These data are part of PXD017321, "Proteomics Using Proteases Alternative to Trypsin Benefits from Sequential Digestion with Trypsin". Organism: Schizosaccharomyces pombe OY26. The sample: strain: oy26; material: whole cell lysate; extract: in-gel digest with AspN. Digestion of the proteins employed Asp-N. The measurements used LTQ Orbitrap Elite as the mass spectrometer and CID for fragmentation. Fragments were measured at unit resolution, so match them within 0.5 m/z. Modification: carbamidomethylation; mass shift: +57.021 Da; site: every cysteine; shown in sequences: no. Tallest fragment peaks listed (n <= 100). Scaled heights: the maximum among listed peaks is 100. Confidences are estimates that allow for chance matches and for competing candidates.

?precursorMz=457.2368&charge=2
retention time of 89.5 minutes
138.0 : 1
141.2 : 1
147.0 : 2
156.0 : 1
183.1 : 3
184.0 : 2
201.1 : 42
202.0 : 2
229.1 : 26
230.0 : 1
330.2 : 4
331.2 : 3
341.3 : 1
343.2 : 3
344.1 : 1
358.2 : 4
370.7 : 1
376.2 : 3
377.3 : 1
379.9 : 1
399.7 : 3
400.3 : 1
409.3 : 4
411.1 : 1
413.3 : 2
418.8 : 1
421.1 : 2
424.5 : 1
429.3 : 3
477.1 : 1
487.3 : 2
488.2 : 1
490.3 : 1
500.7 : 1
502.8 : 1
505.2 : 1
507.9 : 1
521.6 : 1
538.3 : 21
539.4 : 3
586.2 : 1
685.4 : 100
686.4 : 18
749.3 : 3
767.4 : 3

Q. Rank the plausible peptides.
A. DLFEYVK
Estimated probability: 99%

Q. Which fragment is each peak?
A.
ion	m/z
y1+	147.0
a2+	201.1
b2+	229.1
y5++	343.2
b3-H2O+	358.2
b3+	376.2
b3+ isotope	377.3
y6++	399.7
y3+	409.3
y4+	538.3
y4+ isotope	539.4
y5+	685.4
y5+ isotope	686.4
b6-H2O+	749.3
b6+	767.4

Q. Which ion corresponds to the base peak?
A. m/z 685.4 = y5+; the last 5 residues (FEYVK), charge 1+.

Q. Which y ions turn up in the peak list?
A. y1, y3, y4, y5 and y6.

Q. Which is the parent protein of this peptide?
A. Uncharacterized protein C21C3.14c (SPBC21C3.14c, Q9P7L0), residues 396 to 402.

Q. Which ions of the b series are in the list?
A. b2, b3 and b6.